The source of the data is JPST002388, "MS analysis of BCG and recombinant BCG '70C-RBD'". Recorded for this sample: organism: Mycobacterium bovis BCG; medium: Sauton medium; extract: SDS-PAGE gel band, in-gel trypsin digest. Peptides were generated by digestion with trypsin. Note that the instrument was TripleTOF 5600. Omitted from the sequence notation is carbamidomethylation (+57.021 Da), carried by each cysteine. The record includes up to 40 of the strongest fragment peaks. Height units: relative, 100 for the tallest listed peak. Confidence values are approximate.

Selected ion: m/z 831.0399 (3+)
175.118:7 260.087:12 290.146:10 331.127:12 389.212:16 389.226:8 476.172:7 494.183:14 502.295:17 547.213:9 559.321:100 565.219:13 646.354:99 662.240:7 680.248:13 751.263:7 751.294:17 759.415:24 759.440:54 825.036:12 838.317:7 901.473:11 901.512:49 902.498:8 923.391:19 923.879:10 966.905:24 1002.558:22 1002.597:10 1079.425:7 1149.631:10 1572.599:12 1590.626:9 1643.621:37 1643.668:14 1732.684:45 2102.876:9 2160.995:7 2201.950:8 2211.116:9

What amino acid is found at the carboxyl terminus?
That is arginine (R).

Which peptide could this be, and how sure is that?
{"SDGAYADASNQDM[+15.9949]FTAALSGLVDR": 0.99}

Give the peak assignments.
175.12 y_1 +R, 290.15 y_2 +D, 389.21 y_3 +V, 502.30 y_4 +L, 559.32 y_5 +G, 646.35 y_6 +S, 759.44 y_7 +L, 901.51 y_9 +AA, 1002.56 y_10 +T, 1149.63 y_11 +F, 2161.00 y_20, 260.09 b_3 +SDG, 331.13 b_4 +A, 494.18 b_5 +Y, 565.22 b_6 +A, 680.25 b_7 +D, 751.29 b_8 +A, 838.32 b_9 +S, 1590.63 b_15, 1732.68 b_17 +AA, 2102.88 b_21, 2201.95 b_22 +V, 476.17 b_5-H2O, 547.21 b_6-H2O, 662.24 b_7-H2O, 1572.60 b_15-H2O, 1643.62 b_16-H2O, 825.04 precursor-H2O+++

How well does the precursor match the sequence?
Error +0.4 ppm vs. calculated m/z 831.0396.

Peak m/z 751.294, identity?
m/z 751.294: b_8, the first 8 residues (SDGAYADA), charge 1+.

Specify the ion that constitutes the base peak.
Peak at m/z 559.321, assigned y_5: the last 5 residues (GLVDR), charge 1+.